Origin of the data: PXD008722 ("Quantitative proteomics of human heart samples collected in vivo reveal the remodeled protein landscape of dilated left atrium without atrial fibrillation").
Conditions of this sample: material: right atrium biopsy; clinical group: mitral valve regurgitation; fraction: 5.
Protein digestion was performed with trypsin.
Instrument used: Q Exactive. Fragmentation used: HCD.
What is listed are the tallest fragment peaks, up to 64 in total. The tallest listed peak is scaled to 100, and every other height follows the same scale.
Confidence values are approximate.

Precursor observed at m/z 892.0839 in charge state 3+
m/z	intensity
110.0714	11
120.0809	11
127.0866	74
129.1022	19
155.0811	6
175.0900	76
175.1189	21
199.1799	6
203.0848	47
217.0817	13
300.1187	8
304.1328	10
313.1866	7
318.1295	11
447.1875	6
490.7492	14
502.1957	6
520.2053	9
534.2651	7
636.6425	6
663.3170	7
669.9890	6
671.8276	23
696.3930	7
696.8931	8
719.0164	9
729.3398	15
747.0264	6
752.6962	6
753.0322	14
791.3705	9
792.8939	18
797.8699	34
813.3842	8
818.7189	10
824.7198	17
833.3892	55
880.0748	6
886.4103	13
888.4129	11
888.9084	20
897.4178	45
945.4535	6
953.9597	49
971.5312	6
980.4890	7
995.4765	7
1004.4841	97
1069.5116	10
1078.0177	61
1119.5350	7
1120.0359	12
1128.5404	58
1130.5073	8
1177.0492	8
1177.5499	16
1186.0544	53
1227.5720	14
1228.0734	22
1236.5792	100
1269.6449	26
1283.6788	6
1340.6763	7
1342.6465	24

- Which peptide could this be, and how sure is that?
  AMTDTFTLQAHDQFSPFSSSSGRR - high

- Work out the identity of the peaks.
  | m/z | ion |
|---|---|
| 175.1189 | y1 |
| 980.4890 | y9 |
| 490.7492 | y9(2+) |
| 534.2651 | y10(2+) |
| 1342.6465 | y12 |
| 671.8276 | y12(2+) |
| 729.3398 | y13(2+) |
| 797.8699 | y14(2+) |
| 833.3892 | y15(2+) |
| 897.4178 | y16(2+) |
| 953.9597 | y17(2+) |
| 1004.4841 | y18(2+) |
| 1078.0177 | y19(2+) |
| 1128.5404 | y20(2+) |
| 1186.0544 | y21(2+) |
| 1236.5792 | y22(2+) |
| 824.7198 | y22(3+) |
| 203.0848 | b2 |
| 304.1328 | b3 |
| 520.2053 | b5 |
| 663.3170 | y12-NH3(2+) |
| 888.4129 | y16-H2O(2+) |
| 888.9084 | y16-NH3(2+) |
| 945.4535 | y17-NH3(2+) |
| 995.4765 | y18-H2O(2+) |
| 1069.5116 | y19-NH3(2+) |
| 1119.5350 | y20-H2O(2+) |
| 1120.0359 | y20-NH3(2+) |
| 1177.0492 | y21-H2O(2+) |
| 1177.5499 | y21-NH3(2+) |
| 1227.5720 | y22-H2O(2+) |
| 1228.0734 | y22-NH3(2+) |
| 502.1957 | b5-H2O |
| 175.0900 | a2 |
| 886.4103 | p-NH3(3+) |
| 217.0817 | int(TD) |
| 300.1187 | int(TDT-H2O) |
| 313.1866 | int(LQA) |
| 318.1295 | int(TDT) |
| 110.0714 | H immonium |
| 120.0809 | F immonium |